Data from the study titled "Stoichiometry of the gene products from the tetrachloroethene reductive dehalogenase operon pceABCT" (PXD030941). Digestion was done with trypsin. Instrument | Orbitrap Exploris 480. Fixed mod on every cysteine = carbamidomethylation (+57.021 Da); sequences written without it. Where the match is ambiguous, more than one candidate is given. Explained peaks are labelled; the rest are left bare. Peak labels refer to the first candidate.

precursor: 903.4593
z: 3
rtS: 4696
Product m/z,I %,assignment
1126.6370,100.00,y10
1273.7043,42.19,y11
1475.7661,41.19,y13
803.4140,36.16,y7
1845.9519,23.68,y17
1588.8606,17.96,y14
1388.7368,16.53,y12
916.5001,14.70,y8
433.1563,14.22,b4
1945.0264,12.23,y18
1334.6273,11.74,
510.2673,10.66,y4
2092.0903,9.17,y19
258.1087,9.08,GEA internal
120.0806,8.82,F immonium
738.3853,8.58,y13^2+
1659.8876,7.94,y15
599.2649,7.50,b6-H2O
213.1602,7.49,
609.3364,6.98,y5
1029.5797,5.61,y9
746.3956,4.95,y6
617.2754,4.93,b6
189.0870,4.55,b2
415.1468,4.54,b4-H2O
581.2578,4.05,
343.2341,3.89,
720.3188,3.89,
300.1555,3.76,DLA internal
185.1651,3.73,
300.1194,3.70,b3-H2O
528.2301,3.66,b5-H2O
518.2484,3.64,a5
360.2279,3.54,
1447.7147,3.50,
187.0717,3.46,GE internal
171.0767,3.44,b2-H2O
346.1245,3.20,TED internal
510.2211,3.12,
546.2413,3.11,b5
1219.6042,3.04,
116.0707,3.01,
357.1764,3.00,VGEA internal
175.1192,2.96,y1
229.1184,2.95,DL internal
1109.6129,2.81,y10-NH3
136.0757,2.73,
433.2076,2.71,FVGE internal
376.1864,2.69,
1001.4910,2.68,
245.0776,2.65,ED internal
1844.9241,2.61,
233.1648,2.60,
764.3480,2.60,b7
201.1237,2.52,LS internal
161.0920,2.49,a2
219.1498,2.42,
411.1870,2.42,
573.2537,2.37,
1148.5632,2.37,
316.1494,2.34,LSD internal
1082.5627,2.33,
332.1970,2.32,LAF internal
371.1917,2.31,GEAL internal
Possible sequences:
  STEDLAFVGEALSDFPLLGHVTFSR: high, 99%
Chemical formula: C123H186N30O39; Calculated mass: 2707.3493 Da; Mass error: +2.5 ppm; Bond coverage: 19 of 24; Observed mass: 2707.356 Da; Residues whose order the peaks leave open: S1-T2, E3-D4, G9-E10, T22-S24